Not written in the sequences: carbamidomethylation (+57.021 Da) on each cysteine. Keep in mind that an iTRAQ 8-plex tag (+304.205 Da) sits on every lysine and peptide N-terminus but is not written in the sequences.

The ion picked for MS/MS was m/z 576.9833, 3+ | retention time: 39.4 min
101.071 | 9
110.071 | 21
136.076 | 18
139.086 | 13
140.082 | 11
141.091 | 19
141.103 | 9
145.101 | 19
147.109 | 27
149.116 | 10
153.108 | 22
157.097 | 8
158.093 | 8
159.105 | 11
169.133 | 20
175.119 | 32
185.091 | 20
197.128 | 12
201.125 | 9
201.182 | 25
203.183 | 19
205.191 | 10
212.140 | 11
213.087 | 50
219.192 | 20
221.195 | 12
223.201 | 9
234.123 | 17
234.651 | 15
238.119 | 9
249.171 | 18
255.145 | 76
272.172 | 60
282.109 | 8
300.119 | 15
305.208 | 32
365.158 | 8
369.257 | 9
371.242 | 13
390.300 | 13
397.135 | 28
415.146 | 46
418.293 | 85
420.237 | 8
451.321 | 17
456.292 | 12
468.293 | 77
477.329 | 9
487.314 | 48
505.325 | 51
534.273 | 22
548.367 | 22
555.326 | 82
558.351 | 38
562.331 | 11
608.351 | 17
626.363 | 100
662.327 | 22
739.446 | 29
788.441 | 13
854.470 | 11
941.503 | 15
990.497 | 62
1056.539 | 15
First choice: ISAPDSDLASPVPR 99%
Modifications: only the fixed ones
Formula: C68[13C]7H125N20[15N]O25
Calculated monoisotopic mass: 1727.9361 Da
Precursor error: -4.6 ppm
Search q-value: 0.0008
Residues the ladder does not order: A3-P4
Peak annotations:
- 157.10: internal SP-CO
- 158.09: y1-NH3
- 169.13: internal PV-CO
- 175.12: y1
- 185.09: internal SP
- 197.13: internal PV
- 213.09: internal PD
- 234.65: y4++
- 255.15: y2-NH3
- 272.17: y2
- 282.11: internal PDS-H2O
- 300.12: internal PDS
- 371.24: y3
- 390.30: a1
- 415.15: internal PDSD
- 418.29: b1
- 468.29: y4
- 477.33: a2
- 487.31: b2-H2O
- 505.33: b2
- 548.37: a3
- 555.33: y5
- 558.35: b3-H2O
- 608.35: y6-H2O
- 626.36: y6
- 739.45: y7
- 788.44: b5
- 854.47: y8
- 941.50: y9
- 990.50: b7
- 1056.54: y10

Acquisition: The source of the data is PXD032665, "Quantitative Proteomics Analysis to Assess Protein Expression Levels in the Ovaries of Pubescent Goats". This one is from Capra hircus. The sample: strain: Anhui white goat; material: ovary; itraq mix: prepubertal and pubertal ovaries. The proteins underwent trypsin digestion. Instrument: Q Exactive HF.